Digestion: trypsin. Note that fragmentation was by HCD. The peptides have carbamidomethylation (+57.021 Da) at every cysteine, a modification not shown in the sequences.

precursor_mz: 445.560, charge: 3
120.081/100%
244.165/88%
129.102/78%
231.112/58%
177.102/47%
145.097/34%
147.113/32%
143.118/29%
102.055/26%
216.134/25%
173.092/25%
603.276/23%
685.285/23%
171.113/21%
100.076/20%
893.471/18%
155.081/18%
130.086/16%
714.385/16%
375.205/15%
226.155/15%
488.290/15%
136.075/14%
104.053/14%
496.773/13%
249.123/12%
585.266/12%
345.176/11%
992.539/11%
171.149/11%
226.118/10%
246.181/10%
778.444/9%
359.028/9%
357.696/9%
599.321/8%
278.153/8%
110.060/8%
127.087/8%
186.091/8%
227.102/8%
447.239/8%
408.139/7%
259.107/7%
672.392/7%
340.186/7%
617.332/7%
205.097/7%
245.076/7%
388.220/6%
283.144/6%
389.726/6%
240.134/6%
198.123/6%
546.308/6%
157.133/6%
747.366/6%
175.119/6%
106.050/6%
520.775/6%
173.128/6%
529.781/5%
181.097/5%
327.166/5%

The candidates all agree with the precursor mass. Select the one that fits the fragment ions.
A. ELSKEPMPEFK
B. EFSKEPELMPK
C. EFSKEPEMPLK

B. The number of matched b and y ions is 1 for A, 8 for B and 6 for C.

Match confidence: 99%
Annotation: 147.113 = y1, 244.165 = y2, 375.205 = y3, 488.290 = y4, 617.332 = y5, 714.385 = y6, 357.696 = y6++, 529.781 = y9++, 129.102 = y1-H2O, 130.086 = y1-NH3, 226.155 = y2-H2O, 599.321 = y5-H2O, 520.775 = y9-H2O++, 259.107 = b2-H2O, 603.276 = b5-H2O, 102.055 = a1, 249.123 = a2, 327.166 = SKE-H2O internal, 340.186 = PEL internal, 345.176 = SKE internal, 104.053 = imm M, 120.081 = imm F